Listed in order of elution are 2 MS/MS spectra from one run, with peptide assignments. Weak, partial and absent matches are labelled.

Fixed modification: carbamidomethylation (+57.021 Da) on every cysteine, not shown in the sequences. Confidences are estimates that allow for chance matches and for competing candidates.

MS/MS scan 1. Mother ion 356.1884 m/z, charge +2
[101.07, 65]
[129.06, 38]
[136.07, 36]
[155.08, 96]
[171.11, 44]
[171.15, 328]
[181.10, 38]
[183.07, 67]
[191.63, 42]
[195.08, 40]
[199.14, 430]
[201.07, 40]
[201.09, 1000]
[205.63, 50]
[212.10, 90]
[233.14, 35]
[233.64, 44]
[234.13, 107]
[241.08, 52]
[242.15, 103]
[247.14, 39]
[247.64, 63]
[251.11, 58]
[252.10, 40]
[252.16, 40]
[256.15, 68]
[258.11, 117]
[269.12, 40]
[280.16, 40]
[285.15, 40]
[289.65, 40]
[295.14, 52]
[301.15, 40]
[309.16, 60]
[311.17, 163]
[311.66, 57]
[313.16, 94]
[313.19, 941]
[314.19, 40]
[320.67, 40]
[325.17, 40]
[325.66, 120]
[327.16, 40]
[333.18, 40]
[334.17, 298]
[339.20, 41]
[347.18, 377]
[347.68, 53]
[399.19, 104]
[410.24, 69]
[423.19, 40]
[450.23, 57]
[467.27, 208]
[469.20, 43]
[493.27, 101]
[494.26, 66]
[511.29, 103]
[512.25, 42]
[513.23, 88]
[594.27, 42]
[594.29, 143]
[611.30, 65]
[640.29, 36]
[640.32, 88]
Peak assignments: 201.09 -> y2 +Q[Ammonia-loss]A, 399.19 -> y4 +PT, 513.23 -> y5 +N, 199.14 -> b2 +VV, 313.19 -> b3 +N, 410.24 -> b4 +P, 511.29 -> b5 +T, 183.07 -> y2-H2O, 594.29 -> y6-H2O, 493.27 -> b5-H2O, 494.26 -> b5-NH3, 171.15 -> a2, 347.18 -> precursor-H2O 2+, 347.68 -> precursor-NH3 2+, 212.10 -> internal-NP, 311.17 -> internal-VNP
Ranked matches: {"VVNPTQ[Ammonia-loss]A": "25%", "none of these": "75%"}

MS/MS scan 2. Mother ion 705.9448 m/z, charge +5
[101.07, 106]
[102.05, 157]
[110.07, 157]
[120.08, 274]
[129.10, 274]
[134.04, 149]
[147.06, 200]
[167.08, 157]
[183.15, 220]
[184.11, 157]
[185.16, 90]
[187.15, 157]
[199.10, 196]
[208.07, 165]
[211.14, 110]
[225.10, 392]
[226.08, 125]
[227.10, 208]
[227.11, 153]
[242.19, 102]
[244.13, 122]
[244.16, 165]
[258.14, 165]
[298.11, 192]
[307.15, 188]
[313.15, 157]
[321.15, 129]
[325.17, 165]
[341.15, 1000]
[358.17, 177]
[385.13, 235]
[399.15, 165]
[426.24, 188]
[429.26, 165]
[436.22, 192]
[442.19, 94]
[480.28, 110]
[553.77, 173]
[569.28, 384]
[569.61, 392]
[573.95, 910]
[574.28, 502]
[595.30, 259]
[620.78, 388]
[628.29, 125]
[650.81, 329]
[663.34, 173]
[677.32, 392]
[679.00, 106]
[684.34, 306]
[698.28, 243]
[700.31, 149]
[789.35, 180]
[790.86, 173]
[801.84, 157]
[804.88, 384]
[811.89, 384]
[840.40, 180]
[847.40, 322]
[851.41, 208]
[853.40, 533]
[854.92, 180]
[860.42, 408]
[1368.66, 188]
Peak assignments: none
Ranked matches: no peptide assigned

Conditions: organism=Homo sapiens. Recorded for this sample: strain: SH-SY5Y; material: culture medium (secretome); treatment: none; medium: DMEM with 10% FBS; method: nanoLC ZenoTOF 7600 DDA. The proteins were cleaved with trypsin. The method of fragmentation was HCD.